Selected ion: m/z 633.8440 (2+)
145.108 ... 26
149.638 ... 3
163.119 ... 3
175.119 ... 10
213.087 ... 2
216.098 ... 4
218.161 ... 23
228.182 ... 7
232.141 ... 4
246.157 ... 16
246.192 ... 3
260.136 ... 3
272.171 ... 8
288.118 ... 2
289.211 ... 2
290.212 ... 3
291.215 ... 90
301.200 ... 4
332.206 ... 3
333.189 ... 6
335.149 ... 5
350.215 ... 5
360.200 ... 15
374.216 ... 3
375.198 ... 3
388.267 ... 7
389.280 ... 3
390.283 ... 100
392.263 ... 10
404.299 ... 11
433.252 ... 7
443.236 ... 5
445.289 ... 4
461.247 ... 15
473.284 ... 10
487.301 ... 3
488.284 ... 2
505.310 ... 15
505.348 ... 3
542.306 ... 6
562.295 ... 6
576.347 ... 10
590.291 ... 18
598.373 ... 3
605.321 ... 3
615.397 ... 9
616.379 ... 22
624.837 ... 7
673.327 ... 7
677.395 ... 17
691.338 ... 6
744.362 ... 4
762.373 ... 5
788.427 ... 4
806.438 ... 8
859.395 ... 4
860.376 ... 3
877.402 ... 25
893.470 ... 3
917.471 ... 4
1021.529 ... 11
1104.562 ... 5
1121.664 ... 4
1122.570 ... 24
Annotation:
291.215 y1
390.283 y2
505.310 y3
576.347 y4
677.395 y5
806.438 y6
1021.529 y8
246.157 b1
333.189 b2
461.247 b3
590.291 b4
691.338 b5
762.373 b6
877.402 b7
487.301 y3-H2O
488.284 y3-NH3
788.427 y6-H2O
917.471 y7-NH3
443.236 b3-H2O
673.327 b5-H2O
744.362 b6-H2O
859.395 b7-H2O
860.376 b7-NH3
218.161 a1
433.252 a3
562.295 a4
624.837 parent-H2O++
216.098 int SQ
288.118 int TAD
145.108 whole tag
Top hit: (itraq4)-TSQETADVK(itraq4) (prob. 99%)
Monoisotopic mass: 1265.6707 Da
Mass error: +2.2 ppm
Matched intensity: 68%
Backbone bonds with an ion: 8 of 8
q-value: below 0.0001
Organism: Mus musculus

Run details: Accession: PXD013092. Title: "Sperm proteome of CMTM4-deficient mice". Species: Mus musculus. Sample conditions: material: sperm; itraq mix: Cmtm4 knockout and wild type. enzyme=trypsin. Which instrument? Q Exactive.